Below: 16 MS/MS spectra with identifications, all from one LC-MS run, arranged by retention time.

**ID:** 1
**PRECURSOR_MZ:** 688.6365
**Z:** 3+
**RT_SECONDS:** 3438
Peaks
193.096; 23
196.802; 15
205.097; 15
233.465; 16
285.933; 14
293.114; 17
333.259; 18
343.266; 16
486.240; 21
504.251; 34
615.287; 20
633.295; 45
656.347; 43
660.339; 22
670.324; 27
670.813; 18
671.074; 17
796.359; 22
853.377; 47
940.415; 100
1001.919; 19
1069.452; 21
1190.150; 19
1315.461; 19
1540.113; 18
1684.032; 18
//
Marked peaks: 504.251 y4, 633.295 y5, 796.359 y6, 853.377 y7, 940.415 y8, 1069.452 y9, 486.240 y4-H2O, 615.287 y5-H2O, 293.114 internal-YE
Best match: M(+15.99)EDGKVVGYESGYENSQR
Posterior probability: 0.90
Theoretical neutral mass: 2062.8902 Da; Source protein: ABC-type export system, ATP-binding subunit (CT0552, Q8KEY0); Taxon: Chlorobaculum tepidum

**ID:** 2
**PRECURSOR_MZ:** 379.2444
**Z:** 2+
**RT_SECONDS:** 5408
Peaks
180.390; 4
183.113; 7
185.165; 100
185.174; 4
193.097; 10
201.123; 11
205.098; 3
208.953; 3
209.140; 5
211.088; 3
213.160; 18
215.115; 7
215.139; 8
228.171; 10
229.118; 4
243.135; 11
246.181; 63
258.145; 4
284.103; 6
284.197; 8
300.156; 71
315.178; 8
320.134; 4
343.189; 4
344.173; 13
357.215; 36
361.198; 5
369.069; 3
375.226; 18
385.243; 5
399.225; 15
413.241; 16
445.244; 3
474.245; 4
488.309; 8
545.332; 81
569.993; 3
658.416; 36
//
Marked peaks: 246.181 y2, 375.226 y3, 488.309 y4, 545.332 y5, 658.416 y6, 213.160 b2, 228.171 y2-H2O, 357.215 y3-H2O, 185.165 a2, 201.123 internal-EV-CO, 215.139 internal-IE-CO, 229.118 internal-EV, 243.135 internal-IE, 284.197 internal-LGI, 300.156 internal-GIE, 399.225 internal-GIEV, 413.241 internal-LGIE
Best match: VLGIEVK
Posterior probability: 0.99
Theoretical neutral mass: 756.4745 Da; Source protein: 1-acyl-sn-glycerol-3-phosphate acyltransferase (plsC, Q8KAW5); Taxon: Chlorobaculum tepidum

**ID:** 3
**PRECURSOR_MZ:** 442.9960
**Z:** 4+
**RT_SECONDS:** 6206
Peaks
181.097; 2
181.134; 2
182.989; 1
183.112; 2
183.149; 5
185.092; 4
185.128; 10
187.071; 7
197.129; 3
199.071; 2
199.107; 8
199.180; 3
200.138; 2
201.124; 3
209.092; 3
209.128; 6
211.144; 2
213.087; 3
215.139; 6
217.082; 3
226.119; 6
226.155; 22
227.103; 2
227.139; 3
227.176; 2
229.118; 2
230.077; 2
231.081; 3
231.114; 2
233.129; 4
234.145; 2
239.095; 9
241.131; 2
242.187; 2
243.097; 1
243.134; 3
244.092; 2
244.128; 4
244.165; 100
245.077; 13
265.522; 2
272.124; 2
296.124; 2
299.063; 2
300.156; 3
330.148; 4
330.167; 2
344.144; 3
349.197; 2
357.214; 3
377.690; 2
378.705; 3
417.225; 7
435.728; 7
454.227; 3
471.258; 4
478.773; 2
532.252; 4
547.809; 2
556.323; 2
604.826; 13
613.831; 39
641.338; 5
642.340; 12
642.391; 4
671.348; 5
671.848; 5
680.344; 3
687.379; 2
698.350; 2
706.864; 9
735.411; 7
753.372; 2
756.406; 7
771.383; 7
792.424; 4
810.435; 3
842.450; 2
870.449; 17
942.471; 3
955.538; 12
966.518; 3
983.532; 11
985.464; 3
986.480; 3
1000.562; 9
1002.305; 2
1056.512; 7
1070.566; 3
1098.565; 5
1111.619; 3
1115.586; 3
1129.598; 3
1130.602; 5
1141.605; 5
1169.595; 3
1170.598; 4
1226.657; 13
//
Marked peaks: 244.165 y2, 478.773 y8²⁺, 735.411 y12²⁺, 185.128 b2, 300.156 b3, 1169.595 b10, 226.155 y2-H2O, 227.139 y2-NH3, 349.197 y6-NH3²⁺, 1141.605 a10, 357.214 internal-LKD, 417.225 internal-PYR, 454.227 internal-PLEN, 471.258 internal-NLKD, 532.252 internal-DPYR, 756.406 internal-PYRPLE
Best match: IADPYRPLENLKDPK
Posterior probability: 0.90
Theoretical neutral mass: 1767.9519 Da; Source protein: prolyl oligopeptidase (CT1301, Q8KCV9); Taxon: Chlorobaculum tepidum

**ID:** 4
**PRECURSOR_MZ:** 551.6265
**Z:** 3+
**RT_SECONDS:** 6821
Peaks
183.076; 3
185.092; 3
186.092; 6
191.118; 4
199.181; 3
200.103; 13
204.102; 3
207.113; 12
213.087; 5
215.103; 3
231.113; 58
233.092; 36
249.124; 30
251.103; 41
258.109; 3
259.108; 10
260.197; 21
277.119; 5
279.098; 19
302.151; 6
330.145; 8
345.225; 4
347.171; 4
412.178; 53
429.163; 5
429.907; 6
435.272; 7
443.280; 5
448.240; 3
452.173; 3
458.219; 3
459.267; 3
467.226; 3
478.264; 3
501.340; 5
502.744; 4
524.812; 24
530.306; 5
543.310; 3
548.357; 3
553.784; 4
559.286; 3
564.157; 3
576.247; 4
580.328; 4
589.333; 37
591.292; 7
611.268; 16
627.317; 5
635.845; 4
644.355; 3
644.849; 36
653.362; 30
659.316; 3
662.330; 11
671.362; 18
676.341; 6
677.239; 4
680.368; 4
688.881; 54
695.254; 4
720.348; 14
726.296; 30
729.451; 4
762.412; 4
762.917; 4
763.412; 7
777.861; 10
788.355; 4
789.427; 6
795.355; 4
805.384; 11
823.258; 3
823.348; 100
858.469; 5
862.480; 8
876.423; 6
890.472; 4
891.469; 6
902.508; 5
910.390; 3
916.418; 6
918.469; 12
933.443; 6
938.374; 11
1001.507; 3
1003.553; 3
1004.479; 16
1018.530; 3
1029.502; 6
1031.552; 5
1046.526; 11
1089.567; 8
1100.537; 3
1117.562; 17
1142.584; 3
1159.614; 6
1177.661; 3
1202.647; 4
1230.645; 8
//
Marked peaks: 260.197 y2, 501.340 y4, 729.451 y6, 443.280 y7²⁺, 524.812 y8²⁺, 1177.661 y9, 589.333 y9²⁺, 653.362 y10²⁺, 688.881 y11²⁺, 762.412 y12²⁺, 277.119 b2, 580.328 y9-H2O²⁺, 644.355 y10-H2O²⁺, 644.849 y10-NH3²⁺, 680.368 y11-NH3²⁺, 259.108 b2-H2O, 330.145 b3-H2O, 249.124 a2, 347.171 internal-FAQ, 762.917 y12²⁺ iso1
Best match: EFAQEYRVEQIIK
Posterior probability: 0.99
Theoretical neutral mass: 1651.8570 Da; Source protein: Chaperone protein HtpG (htpG, Q8KE61); Taxon: Chlorobaculum tepidum
Probably mixed in: HVVVIGDGNVAMDVAR, 3+, precursor 551.29. Ions: 345.225 y3, 435.272 b4, 548.357 b5, 591.292 y5, 662.330 y6, 891.469 b9

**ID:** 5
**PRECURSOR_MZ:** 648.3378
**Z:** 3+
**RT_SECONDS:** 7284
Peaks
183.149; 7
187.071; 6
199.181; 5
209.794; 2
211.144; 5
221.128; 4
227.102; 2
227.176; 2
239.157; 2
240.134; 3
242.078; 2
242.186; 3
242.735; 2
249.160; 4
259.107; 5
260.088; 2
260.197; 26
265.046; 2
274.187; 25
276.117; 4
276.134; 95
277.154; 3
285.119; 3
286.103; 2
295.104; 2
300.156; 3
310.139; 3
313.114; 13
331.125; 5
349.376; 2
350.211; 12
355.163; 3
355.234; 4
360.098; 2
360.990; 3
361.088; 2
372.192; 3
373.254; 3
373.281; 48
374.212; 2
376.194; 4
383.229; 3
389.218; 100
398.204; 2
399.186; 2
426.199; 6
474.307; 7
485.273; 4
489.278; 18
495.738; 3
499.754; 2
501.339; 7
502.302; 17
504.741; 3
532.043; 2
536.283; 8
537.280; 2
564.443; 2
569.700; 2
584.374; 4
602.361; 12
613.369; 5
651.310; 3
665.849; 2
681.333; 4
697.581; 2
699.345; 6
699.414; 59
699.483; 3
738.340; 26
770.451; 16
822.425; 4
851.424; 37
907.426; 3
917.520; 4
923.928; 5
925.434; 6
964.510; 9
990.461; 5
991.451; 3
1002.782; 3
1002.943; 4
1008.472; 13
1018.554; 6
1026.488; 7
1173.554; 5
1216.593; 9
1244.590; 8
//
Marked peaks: 376.194 y3, 489.278 y4, 602.361 y5, 699.414 y6, 350.211 y6²⁺, 770.451 y7, 917.520 y8, 822.425 y14²⁺, 187.071 b2, 300.156 b3, 699.345 b6, 925.434 b8, 1026.488 b9, 1173.554 b10, 1244.590 b11, 681.333 b6-H2O, 907.426 b8-H2O, 1008.472 b9-H2O, 504.741 b9-H2O²⁺, 1216.593 a11
Best match: EGLNREPETFAPLLSNR
Posterior probability: 0.99
Theoretical neutral mass: 1941.9908 Da; Source protein: Aspartate carbamoyltransferase catalytic subunit (pyrB, Q8KBI7); Taxon: Chlorobaculum tepidum

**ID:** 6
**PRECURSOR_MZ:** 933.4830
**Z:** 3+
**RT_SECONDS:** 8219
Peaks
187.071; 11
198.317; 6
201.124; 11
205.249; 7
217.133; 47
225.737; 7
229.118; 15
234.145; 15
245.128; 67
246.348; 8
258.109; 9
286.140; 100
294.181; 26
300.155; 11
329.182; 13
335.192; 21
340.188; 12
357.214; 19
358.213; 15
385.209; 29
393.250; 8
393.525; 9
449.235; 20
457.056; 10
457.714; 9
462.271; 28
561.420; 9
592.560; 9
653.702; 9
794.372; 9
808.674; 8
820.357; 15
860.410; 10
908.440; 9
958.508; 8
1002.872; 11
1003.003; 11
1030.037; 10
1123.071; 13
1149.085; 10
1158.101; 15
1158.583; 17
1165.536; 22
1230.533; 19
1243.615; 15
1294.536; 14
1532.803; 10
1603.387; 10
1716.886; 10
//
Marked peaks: 234.145 y2, 335.192 y3, 449.235 y4, 860.410 y7, 286.140 b3, 385.209 b4, 1149.085 y20-H2O²⁺, 357.214 a4, 258.109 internal-AGE
Best match: VGEVVAGEVYQVRPNEVIFTYNTSK
Posterior probability: 0.90
Theoretical neutral mass: 2797.4287 Da; Source protein: Transcription termination/antitermination protein NusA (nusA, Q8KFT2); Taxon: Chlorobaculum tepidum

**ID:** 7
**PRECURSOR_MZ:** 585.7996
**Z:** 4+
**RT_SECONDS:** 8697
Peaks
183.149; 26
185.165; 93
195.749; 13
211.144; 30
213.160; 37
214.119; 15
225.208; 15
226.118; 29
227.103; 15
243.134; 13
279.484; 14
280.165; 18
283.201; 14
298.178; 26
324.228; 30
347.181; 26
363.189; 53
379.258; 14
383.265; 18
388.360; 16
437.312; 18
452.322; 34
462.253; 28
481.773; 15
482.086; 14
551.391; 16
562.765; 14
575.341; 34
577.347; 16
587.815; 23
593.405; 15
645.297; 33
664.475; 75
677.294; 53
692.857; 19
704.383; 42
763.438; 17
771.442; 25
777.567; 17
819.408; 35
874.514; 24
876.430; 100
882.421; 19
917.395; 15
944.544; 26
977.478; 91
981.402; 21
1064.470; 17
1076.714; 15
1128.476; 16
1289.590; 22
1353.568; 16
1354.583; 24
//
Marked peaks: 981.402 y9, 1128.476 y10, 677.294 y12²⁺, 882.421 y16²⁺, 213.160 b2, 577.347 b5, 874.514 b8, 1064.470 y10-CH4SO, 1289.590 y12-CH4SO, 645.297 y12-CH4SO²⁺, 185.165 a2, 280.165 internal-PSL-H2O, 298.178 internal-PSL, 324.228 internal-LLP
Best match: IVNIHPSLLPQFGGHGM(+15.99)YGMR
Posterior probability: 0.85
Competing matches: other (0.15)
Theoretical neutral mass: 2339.1667 Da; Source protein: Phosphoribosylglycinamide formyltransferase (purN, Q8KFK7); Taxon: Chlorobaculum tepidum
Probably mixed in: VLKPLLLTGDELVSEK, 3+, precursor 585.35. Ions: 363.189 y3, 462.253 y4, 551.391 b5, 575.341 y5, 664.475 b6, 704.383 y6, 819.408 y7, 876.430 y8, 977.478 y9

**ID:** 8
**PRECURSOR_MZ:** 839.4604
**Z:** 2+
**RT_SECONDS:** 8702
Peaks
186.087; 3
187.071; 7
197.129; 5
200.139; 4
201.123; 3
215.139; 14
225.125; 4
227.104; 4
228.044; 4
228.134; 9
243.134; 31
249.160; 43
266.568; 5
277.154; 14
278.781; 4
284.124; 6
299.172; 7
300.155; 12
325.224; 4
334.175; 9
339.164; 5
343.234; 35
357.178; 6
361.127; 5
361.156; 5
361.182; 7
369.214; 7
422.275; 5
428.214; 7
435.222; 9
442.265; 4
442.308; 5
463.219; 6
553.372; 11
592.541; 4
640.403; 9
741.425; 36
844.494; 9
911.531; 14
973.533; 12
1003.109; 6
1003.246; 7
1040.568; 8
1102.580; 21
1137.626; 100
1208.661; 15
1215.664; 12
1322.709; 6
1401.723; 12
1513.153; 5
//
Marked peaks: 361.182 y3, 741.425 y7, 911.531 y9, 1040.568 y10, 1137.626 y11, 1208.661 y12, 1322.709 y13, 243.134 b2, 225.125 b2-H2O, 215.139 a2, 186.087 internal-NA, 187.071 internal-EG, 200.139 internal-LN-CO, 227.104 internal-PE, 228.134 internal-LN, 284.124 internal-PEG, 299.172 internal-LNA, 300.155 internal-EGL, 339.164 internal-ELN-H2O, 357.178 internal-ELN, 428.214 internal-ELNA
Best match: IELNAPEGLPAVLADR
Posterior probability: 0.99
Theoretical neutral mass: 1676.9097 Da; Source protein: histidine kinase (CT0658, Q8KEM9); Taxon: Chlorobaculum tepidum
Probably mixed in: YLGEIEEGFSPLPVK, 2+, precursor 839.44. Ions: 277.154 b2, 334.175 b3, 343.234 y3, 463.219 b4, 553.372 y5, 640.403 y6, 844.494 y8, 973.533 y9, 1102.580 y10, 1215.664 y11, 1401.723 y13

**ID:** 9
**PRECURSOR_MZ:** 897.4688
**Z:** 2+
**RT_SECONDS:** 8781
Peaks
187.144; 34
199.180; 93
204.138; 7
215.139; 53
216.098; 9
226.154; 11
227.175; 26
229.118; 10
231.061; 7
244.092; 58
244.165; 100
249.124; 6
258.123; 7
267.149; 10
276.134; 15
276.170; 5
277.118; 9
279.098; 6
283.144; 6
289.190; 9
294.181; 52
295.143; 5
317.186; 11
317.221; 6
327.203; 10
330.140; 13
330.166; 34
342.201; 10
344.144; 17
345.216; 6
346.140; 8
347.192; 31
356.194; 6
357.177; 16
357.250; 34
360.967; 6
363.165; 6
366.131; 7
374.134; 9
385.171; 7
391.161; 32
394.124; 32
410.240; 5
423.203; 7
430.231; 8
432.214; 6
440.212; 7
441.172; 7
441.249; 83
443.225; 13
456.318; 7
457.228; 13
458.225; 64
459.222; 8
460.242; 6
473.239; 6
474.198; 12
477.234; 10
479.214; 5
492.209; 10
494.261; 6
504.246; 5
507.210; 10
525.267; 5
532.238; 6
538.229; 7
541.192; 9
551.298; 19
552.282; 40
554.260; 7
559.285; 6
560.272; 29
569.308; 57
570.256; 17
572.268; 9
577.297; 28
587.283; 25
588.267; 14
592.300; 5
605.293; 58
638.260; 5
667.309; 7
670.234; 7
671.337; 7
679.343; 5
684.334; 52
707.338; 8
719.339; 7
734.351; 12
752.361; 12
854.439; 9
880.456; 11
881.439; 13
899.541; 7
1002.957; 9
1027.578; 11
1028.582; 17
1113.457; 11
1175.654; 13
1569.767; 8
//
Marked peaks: 244.165 y2, 357.250 y3, 456.318 y4, 1027.578 y9, 227.175 b2, 342.201 b3, 457.228 b4, 226.154 y2-H2O, 199.180 a2
Best match: LIDDYFESQNLVLPK
Posterior probability: 0.99
Theoretical neutral mass: 1792.9247 Da; Source protein: ATPase AAA-type core domain-containing protein (CT0993, Q8KDQ2); Taxon: Chlorobaculum tepidum

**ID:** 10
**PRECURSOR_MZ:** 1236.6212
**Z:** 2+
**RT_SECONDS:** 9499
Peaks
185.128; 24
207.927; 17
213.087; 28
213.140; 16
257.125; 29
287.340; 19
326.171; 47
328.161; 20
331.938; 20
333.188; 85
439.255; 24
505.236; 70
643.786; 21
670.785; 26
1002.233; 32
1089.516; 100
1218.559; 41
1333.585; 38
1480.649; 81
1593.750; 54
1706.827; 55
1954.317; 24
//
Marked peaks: 333.188 y3, 505.236 y5, 1089.516 y11, 1218.559 y12, 1333.585 y13, 1480.649 y14, 1593.750 y15, 1706.827 y16, 185.128 b2, 213.087 internal-PD, 257.125 internal-AGQ, 326.171 internal-PDI, 439.255 internal-PDIL
Best match: AIAGQPDILIFDEPTASLDGDTGR
Posterior probability: 0.90
Theoretical neutral mass: 2471.2180 Da; Source protein: ABC-type export system, ATP-binding subunit (CT0552, Q8KEY0); Taxon: Chlorobaculum tepidum

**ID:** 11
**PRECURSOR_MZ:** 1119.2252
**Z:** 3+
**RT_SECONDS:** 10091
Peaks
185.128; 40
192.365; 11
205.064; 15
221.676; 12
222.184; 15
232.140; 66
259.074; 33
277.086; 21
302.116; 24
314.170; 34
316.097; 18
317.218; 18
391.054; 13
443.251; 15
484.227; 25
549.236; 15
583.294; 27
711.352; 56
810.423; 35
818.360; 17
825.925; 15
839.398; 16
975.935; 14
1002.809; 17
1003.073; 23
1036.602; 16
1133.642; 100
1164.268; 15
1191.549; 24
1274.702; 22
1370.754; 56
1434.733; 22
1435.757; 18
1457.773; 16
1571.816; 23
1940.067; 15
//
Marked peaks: 232.140 y2, 484.227 y4, 583.294 y5, 711.352 y6, 810.423 y7, 1133.642 y10, 185.128 b2, 314.170 b3, 1370.754 y13-CH4SO, 205.064 internal-M(+15.99)G, 259.074 internal-EM(+15.99)-H2O, 277.086 internal-EM(+15.99), 302.116 internal-PGM(+15.99), 443.251 internal-TIEV
Best match: LAEM(+15.99)GFSVGQTIEVIENSPGM(+15.99)PLLVQVHDGR
Posterior probability: 0.90
Theoretical neutral mass: 3354.6588 Da; Source protein: Ferrous iron transporter FeoA-like domain-containing protein (CT1744, Q8KBP1); Taxon: Chlorobaculum tepidum

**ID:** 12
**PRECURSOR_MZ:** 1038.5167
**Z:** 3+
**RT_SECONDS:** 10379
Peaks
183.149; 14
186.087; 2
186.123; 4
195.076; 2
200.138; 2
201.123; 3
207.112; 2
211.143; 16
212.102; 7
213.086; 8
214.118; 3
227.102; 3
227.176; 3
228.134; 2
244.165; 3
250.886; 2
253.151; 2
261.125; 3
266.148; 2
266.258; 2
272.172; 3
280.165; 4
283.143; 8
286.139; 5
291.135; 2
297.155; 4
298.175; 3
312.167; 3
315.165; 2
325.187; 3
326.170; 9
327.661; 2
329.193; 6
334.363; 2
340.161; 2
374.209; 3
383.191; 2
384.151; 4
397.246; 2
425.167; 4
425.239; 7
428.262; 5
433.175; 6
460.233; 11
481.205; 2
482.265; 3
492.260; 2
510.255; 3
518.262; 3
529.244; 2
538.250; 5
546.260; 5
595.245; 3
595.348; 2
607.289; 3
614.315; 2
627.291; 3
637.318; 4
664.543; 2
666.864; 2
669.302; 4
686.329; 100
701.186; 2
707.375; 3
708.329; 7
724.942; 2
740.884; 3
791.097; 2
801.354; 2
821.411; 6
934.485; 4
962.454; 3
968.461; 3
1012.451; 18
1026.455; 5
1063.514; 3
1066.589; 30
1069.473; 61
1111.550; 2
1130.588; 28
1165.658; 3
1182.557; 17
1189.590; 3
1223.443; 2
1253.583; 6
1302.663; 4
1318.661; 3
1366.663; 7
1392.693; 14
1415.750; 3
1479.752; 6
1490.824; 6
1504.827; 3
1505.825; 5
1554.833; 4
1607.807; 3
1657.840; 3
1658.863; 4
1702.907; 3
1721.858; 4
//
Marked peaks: 272.172 y2, 329.193 y3, 460.233 y4, 686.329 y6, 801.354 y7, 1012.451 y9, 1069.473 y10, 1182.557 y11, 1392.693 y13, 286.139 b3, 433.175 b4, 546.260 b5, 1026.455 b9, 1253.583 b11, 627.291 b11²⁺, 1366.663 b12, 1479.752 b13, 1607.807 b15, 1721.858 b16, 312.167 y3-NH3, 669.302 y6-NH3, 595.348 b6-CH4SO, 962.454 b9-CH4SO, 1189.590 b11-CH4SO, 1302.663 b12-CH4SO, 1415.750 b13-CH4SO, 1318.661 b25-H2O²⁺, 518.262 a5, 183.149 internal-PL-CO, 186.087 internal-AN, 200.138 internal-IN-CO, 211.143 internal-PL, 212.102 internal-NP, 213.086 internal-DP, 227.102 internal-PE, 227.176 internal-LI, 228.134 internal-IN, 261.125 internal-IM(+15.99), 325.187 internal-NPL, 340.161 internal-GANP, 374.209 internal-IM(+15.99)L, 384.151 internal-GPND, 481.205 internal-IDDH
Best match: GDIM(+15.99)LIDDHINLLGANPLIGPNDPEMGPR
Posterior probability: 0.99
Theoretical neutral mass: 3112.5322 Da; Source protein: Purine nucleoside phosphorylase (deoD, Q8KBH2); Taxon: Chlorobaculum tepidum

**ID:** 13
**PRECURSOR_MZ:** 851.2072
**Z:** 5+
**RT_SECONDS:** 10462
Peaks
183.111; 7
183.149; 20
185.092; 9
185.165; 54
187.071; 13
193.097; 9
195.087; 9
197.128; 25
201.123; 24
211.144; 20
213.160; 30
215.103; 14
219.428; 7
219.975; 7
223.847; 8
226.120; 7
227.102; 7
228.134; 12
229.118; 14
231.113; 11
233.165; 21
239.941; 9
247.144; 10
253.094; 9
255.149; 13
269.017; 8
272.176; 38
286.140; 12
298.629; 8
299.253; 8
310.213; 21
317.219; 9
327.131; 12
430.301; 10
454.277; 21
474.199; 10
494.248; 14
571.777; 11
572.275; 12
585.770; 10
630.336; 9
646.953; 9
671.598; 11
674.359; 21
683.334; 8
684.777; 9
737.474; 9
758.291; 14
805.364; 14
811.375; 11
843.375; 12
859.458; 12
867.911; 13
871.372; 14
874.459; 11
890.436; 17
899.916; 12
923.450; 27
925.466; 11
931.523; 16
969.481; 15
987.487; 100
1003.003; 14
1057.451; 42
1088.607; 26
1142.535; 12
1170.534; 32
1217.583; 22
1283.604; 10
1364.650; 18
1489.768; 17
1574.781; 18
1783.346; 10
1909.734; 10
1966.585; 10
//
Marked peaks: 317.219 y3, 454.277 y4, 674.359 y6, 890.436 y8, 987.487 y9, 494.248 y9²⁺, 1217.583 y11, 1364.650 y12, 1574.781 y14, 1057.451 b11, 1170.534 b12, 585.770 b12²⁺, 969.481 y9-H2O, 272.176 a2, 1142.535 a12, 228.134 internal-IGG, 286.140 internal-VDA
Best match: WIGGHGTSM(+15.99)GGIIVDAGTFDWGNGKFPLFTEPSEGYHGLK
Posterior probability: 0.90
Theoretical neutral mass: 4251.0160 Da; Source protein: O-acetylhomoserine (Thiol)-lyase (cysD, Q8KES8); Taxon: Chlorobaculum tepidum

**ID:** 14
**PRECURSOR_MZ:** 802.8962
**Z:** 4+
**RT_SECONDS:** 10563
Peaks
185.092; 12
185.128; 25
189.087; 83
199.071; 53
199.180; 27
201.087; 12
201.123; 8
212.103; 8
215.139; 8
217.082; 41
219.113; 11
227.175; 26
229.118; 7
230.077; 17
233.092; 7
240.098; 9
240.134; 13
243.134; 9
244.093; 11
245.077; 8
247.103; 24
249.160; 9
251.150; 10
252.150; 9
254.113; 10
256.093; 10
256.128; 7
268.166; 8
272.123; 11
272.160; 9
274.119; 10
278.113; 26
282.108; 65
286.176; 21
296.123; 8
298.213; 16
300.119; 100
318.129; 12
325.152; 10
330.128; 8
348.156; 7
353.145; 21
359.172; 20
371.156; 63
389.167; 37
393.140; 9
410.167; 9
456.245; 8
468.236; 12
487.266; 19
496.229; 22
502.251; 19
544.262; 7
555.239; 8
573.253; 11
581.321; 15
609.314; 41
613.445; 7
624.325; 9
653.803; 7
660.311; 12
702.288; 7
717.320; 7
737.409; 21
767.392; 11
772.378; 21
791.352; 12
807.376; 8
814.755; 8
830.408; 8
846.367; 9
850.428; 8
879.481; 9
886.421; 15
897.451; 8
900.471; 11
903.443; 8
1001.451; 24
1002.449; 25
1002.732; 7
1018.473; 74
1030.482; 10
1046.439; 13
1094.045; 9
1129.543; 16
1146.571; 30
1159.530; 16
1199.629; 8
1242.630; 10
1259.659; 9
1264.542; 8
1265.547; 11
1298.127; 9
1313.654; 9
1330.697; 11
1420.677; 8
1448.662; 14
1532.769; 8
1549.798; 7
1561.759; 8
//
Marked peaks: 247.103 y2, 410.167 y3, 660.311 y5, 807.376 y6, 1018.473 y8, 1146.571 y9, 1259.659 y10, 1330.697 y11, 217.082 b2, 318.129 b3, 389.167 b4, 502.251 b5, 850.428 b23³⁺, 230.077 y2-NH3, 393.140 y3-NH3, 1001.451 y8-NH3, 1129.543 y9-NH3, 1242.630 y10-NH3, 199.071 b2-H2O, 300.119 b3-H2O, 371.156 b4-H2O, 189.087 a2, 185.128 internal-AI, 199.180 internal-II-CO, 201.087 internal-EA, 212.103 internal-PN, 219.113 internal-FA, 227.175 internal-II, 245.077 internal-DE, 251.150 internal-HL, 268.166 internal-TAI-H2O, 272.160 internal-IAS, 274.119 internal-SW, 278.113 internal-YN, 286.176 internal-TAI, 298.213 internal-AII, 330.128 internal-EAE, 348.156 internal-AEF, 359.172 internal-PNF, 487.266 internal-KPNF, 496.229 internal-PNFH, 609.314 internal-PNFHL, 772.378 internal-PNFHLY, 1002.449 y8-NH3 iso1
Best match: DTTAIIASWEKDEAEFAAIKPNFHLYNN
Posterior probability: 0.90
Theoretical neutral mass: 3207.5513 Da; Source protein: DUF1343 domain-containing protein (CT2057, Q8KAU5); Taxon: Chlorobaculum tepidum

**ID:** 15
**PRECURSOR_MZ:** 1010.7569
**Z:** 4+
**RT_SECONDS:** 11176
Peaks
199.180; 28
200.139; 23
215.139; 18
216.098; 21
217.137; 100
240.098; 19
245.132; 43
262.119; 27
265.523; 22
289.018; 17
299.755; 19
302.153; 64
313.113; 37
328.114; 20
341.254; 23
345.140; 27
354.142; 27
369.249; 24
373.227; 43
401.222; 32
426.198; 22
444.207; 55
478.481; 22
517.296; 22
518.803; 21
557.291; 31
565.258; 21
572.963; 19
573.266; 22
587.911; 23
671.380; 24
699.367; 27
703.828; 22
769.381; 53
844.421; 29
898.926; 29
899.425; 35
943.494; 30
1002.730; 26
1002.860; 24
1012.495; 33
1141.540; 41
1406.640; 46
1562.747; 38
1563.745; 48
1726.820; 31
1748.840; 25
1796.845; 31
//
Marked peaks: 517.296 y4, 769.381 y6, 1406.640 y11, 703.828 y11²⁺, 1562.747 y13, 1796.845 y15, 898.926 y15²⁺, 1012.495 y17²⁺, 245.132 b2, 302.153 b3, 401.222 b4, 844.421 b8, 943.494 b9, 217.137 a2, 373.227 a4, 345.140 internal-SQE, 369.249 internal-IGVV, 444.207 internal-VSQE, 899.425 y15²⁺ iso1, 1563.745 y13 iso1
Best match: MIGVVSQEVILFNDTIEQNIAYGVHEEIEHDQIEK
Posterior probability: 0.90
Theoretical neutral mass: 4038.9885 Da; Source protein: ABC transporter, ATP-binding protein (CT0215, Q8KFV5); Taxon: Chlorobaculum tepidum

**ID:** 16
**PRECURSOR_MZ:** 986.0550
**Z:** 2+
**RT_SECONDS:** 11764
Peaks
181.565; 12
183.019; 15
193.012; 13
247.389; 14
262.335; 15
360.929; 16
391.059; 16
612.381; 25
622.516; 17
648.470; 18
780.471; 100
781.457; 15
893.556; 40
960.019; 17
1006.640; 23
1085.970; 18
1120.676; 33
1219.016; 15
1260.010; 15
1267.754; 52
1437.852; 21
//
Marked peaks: 612.381 y5, 780.471 y7, 893.556 y8, 1006.640 y9, 1120.676 y10, 1267.754 y11, 1437.852 y13
Best match: GLDFTGLFNLLPAPLNIR
Posterior probability: 0.90
Theoretical neutral mass: 1970.0989 Da; Source protein: Protein TolB homolog (CT0636, Q8KEQ0); Taxon: Chlorobaculum tepidum

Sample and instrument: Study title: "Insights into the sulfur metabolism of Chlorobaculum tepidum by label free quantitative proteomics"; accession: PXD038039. The sample derives from Chlorobaculum tepidum TLS. The sample: material: whole cell lysate; time: 40 hours post incubation. Proteins were proteolysed with trypsin. Fragmentation method: HCD.